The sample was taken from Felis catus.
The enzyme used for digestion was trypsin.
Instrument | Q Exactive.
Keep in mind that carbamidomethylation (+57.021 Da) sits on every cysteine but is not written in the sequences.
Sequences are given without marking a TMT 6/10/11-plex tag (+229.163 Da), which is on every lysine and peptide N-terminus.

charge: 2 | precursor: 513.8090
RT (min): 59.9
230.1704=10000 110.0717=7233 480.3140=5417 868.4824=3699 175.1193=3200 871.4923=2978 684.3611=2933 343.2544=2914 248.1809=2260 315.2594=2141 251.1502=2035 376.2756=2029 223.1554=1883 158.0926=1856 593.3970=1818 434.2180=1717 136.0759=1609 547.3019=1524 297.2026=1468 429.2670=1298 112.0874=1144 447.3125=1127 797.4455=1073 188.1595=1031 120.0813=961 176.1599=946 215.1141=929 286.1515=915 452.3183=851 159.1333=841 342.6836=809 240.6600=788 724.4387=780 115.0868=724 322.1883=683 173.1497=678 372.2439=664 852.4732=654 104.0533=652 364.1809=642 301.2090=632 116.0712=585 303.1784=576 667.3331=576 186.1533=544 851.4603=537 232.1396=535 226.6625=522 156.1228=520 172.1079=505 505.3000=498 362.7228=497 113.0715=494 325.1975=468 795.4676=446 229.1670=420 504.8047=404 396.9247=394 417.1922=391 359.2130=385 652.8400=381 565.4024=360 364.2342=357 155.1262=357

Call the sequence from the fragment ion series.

Converting the precursor at m/z 513.8090 (2+) to neutral mass gives 1025.603 Da.

Stepping through the y ions from the C-terminus, beginning from water plus a proton (19.018):
y1 175.1193: +156.1015 = R
y2 232.1396: +57.0203 = G
y3 303.1784: +71.0388 = A
y4 434.2180: +131.0396 = M
y5 547.3019: +113.0839 = L/I
y6 684.3611: +137.0592 = H
Spacing between the final y ion and MH+: 342.25 = L/I with the terminal +229.16

b ladder (N-terminus first), start = proton (1.007):
b1 343.2544: +342.2471 = L/I with the terminal +229.16
b2 480.3140: +137.0596 = H
b3 593.3970: +113.0830 = L/I
b4 724.4387: +131.0417 = M
b5 795.4676: +71.0289 = A
MH+ - H2O - last b ion: 213.13 = a gap consistent with G + R

Sequence matched: IHLMAGR (theoretical mass 1025.601 Da). Caveat: nothing in these steps tells L from I.

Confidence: near certain, 99%
Ions assigned:
m/z 104.0533: immonium M
m/z 110.0717: immonium H
m/z 112.0874: immonium R-NH3
m/z 158.0926: y1-NH3
m/z 175.1193: y1
m/z 215.1141: y2-NH3
m/z 223.1554: internal HL-CO
m/z 230.1704: tag ion
m/z 232.1396: y2
m/z 251.1502: internal HL
m/z 286.1515: y3-NH3
m/z 303.1784: y3
m/z 315.2594: a1
m/z 342.6836: y6^2
m/z 343.2544: b1
m/z 362.7228: b4^2
m/z 417.1922: y4-NH3
m/z 434.2180: y4
m/z 452.3183: a2
m/z 480.3140: b2
m/z 504.8047: p-H2O^2
m/z 505.3000: p-NH3^2
m/z 547.3019: y5
m/z 565.4024: a3
m/z 593.3970: b3
m/z 667.3331: y6-NH3
m/z 684.3611: y6
m/z 724.4387: b4
m/z 795.4676: b5